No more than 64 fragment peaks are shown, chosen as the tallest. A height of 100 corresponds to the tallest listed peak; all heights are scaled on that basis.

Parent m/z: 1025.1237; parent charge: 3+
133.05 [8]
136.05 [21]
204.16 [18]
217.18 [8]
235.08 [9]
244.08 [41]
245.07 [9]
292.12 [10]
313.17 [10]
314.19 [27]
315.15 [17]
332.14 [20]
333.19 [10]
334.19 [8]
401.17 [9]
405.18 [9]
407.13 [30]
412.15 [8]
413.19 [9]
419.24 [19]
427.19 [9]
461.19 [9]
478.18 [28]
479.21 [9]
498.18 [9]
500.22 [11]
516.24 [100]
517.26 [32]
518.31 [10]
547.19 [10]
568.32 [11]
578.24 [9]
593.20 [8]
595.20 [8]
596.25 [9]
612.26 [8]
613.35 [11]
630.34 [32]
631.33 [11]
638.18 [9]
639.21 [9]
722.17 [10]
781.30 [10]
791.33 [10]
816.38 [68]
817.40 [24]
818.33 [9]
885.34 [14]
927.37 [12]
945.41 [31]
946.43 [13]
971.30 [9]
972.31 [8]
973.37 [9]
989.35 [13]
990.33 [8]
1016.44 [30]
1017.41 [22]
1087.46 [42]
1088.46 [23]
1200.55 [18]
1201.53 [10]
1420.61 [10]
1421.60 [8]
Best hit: DQYAC[Carbamidomethyl]TYSPFSVSFGYLAAEGENPSQGK
Probability: 0.99
Other possibilities: -
Chemical formula: C136H193N33O47S; Monoisotopic mass: 3072.3447 Da; Error: +1.5 ppm; Share of listed intensity explained: 74%; Backbone bonds with an ion: 16 of 27; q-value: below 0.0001; Source protein: Carbohydrate-selective porin OprB (Tery_1234, Q116J0); Position in protein: 393-420; Neutral mass: 3072.349 Da; Residues whose order the peaks leave open: D1-Q2, T6-S8, P9-F14, G15-Y16, G21-E22, G27-K28
Interpreted peaks:
204.16: y2+
332.14: y3+
419.24: y4+
516.24: y5+
630.34: y6+
816.38: y8+
945.41: y9+
1016.44: y10+
1087.46: y11+
1200.55: y12+
1420.61: y14+
244.08: b2+
407.13: b3+
478.18: b4+
638.18: b5+
989.35: b8+
314.19: y3-H2O+
401.17: y4-H2O+
612.26: y6-H2O+
927.37: y9-H2O+
461.19: b4-NH3+
722.17: b6-NH3+
885.34: b7-NH3+
971.30: b8-H2O+
136.05: immonium Y
479.21: b4+ 13C
517.26: y5+ 13C
631.33: y6+ 13C
817.40: y8+ 13C
946.43: y9+ 13C
990.33: b8+ 13C
1017.41: y10+ 13C
1088.46: y11+ 13C
1201.53: y12+ 13C
1421.60: y14+ 13C

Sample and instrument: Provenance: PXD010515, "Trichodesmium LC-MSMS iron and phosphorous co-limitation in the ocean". Species of origin: Trichodesmium erythraeum IMS101. Sample details: strain: IMS101. Protein cleavage by trypsin. The mass spectrometer used for acquisition was Orbitrap Fusion. Fragment masses are of low resolution, good to about 0.5 m/z.